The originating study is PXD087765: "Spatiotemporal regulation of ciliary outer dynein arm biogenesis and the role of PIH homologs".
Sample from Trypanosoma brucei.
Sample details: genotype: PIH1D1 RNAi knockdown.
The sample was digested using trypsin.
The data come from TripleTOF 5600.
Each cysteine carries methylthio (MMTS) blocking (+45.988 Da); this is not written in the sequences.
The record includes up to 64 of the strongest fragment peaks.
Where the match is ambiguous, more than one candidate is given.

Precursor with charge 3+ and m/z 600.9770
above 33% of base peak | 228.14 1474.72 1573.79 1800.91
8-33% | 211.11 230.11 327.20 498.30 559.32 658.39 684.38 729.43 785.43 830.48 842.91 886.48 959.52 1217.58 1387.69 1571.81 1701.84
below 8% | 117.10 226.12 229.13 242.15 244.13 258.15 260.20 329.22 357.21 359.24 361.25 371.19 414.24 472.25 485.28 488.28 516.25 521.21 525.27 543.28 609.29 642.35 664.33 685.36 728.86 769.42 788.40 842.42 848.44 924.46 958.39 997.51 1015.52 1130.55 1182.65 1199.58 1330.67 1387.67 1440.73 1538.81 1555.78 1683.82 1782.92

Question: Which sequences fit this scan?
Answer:
#1 VQVSGLSDETTWHTLK	99%

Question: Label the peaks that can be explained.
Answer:
y2 260.20
y3 361.25
y4 498.30
y5 684.38
y6 785.43
y7 886.48
y8 1015.52
y9 1130.55
y10 1217.58
y10++ 609.29
y11 1330.67
y12 1387.69
y13 1474.72
y14 1573.79
y14+++ 525.27
y15 1701.84
b2 228.14
b3 327.20
b4 414.24
y8-H2O 997.51
y10-H2O 1199.58
y13-H2O++ 728.86
y14-H2O 1555.78
y15-H2O 1683.82
y15-H2O++ 842.42
y15-NH3++ 842.91
b2-NH3 211.11
prec 1800.91
internal VSG-H2O 226.12
internal VSG 244.13
internal SGL 258.15
internal VSGL 357.21
Looks chimeric with: AAVETAVAEAIR/2 at m/z 600.83, with b3 242.15, y3 359.24, b4 371.19, b5 472.25, y4 488.28, b6 543.28, y5 559.32, b7 642.35, y6 658.39, y7 729.43, y8 830.48, y9 959.52